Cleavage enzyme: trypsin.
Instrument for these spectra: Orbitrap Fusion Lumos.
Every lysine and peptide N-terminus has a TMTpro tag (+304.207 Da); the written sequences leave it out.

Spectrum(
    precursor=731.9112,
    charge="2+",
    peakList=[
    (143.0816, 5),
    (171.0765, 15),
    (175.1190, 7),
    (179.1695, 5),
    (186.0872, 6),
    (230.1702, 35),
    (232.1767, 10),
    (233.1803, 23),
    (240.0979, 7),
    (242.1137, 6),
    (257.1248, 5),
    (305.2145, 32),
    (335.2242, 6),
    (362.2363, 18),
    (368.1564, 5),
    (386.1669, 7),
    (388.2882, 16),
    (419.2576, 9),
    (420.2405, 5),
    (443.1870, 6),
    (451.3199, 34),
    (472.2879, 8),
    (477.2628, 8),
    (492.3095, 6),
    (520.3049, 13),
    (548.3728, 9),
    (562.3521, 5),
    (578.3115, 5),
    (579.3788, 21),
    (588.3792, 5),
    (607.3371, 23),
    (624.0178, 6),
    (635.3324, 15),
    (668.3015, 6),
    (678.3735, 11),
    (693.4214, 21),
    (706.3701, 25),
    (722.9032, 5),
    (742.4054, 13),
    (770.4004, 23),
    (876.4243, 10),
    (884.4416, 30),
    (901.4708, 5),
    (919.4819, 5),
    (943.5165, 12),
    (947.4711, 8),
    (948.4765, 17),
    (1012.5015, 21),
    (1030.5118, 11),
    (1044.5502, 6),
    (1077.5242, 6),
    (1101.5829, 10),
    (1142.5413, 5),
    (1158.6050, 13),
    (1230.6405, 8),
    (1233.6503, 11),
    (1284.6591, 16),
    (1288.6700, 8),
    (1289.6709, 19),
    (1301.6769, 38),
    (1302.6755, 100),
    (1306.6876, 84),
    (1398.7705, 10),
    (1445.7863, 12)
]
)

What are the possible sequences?
GGTSYNQK
How sure: 99%

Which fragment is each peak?
305.2145 [intact tag], 362.2363 [b1+], 419.2576 [b2+], 451.3199 [y1+], 492.3095 [a3+], 520.3049 [b3+], 562.3521 [y2-NH3+], 579.3788 [y2+], 607.3371 [b4+], 693.4214 [y3+], 722.9032 [parent-H2O++], 742.4054 [a5+], 770.4004 [b5+], 884.4416 [b6+], 943.5165 [y5+], 1012.5015 [b7+], 1101.5829 [y7+]

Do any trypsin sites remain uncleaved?
None present.